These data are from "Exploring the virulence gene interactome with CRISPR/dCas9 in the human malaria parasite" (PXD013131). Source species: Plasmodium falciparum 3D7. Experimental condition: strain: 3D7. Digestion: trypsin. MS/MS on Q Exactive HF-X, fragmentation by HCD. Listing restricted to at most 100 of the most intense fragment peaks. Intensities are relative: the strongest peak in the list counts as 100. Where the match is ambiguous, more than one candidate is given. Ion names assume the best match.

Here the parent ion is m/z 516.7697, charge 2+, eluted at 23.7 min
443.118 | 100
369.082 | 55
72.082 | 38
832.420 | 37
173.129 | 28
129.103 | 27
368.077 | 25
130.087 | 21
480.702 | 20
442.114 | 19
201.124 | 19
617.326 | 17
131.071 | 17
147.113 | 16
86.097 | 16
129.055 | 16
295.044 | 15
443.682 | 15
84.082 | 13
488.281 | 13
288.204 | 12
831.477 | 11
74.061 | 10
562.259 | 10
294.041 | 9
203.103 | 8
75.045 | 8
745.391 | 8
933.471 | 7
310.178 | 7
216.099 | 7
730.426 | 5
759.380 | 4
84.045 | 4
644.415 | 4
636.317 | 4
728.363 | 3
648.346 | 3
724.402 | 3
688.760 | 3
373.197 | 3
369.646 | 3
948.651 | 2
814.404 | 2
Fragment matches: {"72.08": "immonium V", "74.06": "immonium T", "84.05": "immonium E-H2O", "86.10": "immonium L/I", "173.13": "a2", "201.12": "b2", "288.20": "y2", "373.20": "y6^2+", "488.28": "y4", "617.33": "y5", "728.36": "y6-NH3", "745.39": "y6", "814.40": "y7-H2O", "832.42": "y7", "933.47": "y8"}
Shortlist:
1. VTSQEAEIR	secure, 99%
Modifications: none
Elemental formula: C42H73N13O17
Theoretical neutral mass: 1031.5247 Da
Taxon: Plasmodium falciparum
Order taken from the database: A6-E7, I8-R9